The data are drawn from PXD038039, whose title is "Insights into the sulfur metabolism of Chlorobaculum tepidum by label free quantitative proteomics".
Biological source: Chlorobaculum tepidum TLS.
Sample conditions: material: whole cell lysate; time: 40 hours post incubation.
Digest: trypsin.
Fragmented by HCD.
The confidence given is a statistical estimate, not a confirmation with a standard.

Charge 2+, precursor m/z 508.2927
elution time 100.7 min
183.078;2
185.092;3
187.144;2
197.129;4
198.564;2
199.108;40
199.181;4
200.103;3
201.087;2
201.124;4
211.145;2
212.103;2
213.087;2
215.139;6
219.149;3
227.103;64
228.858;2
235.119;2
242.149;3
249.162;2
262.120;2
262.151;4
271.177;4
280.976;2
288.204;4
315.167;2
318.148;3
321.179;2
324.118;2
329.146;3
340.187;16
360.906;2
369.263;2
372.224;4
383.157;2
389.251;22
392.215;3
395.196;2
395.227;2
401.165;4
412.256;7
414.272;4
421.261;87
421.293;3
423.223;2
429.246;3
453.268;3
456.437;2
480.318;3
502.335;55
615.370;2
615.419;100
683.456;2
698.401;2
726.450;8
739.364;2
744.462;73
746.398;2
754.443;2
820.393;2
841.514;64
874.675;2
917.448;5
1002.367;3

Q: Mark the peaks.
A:
m/z 615.419: y5
m/z 421.261: y7^2+
m/z 744.462: y6
m/z 227.103: int(PE)
m/z 841.514: y7
m/z 502.335: y4
m/z 199.108: int(PE-CO)
m/z 389.251: y3
m/z 340.187: int(PEI)
m/z 726.450: y6-H2O
m/z 412.256: y7-H2O^2+
m/z 215.139: int(LT)
m/z 271.177: y2-NH3
m/z 288.204: y2
m/z 197.129: int(LT-H2O)
m/z 401.165: b4
m/z 372.224: y3-NH3
m/z 453.268: int(PEIL)
m/z 185.092: int(SP)
m/z 383.157: b4-H2O
m/z 187.144: int(LT-CO)

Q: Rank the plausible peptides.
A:
  SSPEILTLR, 99%

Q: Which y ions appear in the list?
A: y2, y3, y4, y5, y6 and y7.

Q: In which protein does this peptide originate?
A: Shikimate kinase (aroK, Q8KCL0), residues 105 to 113.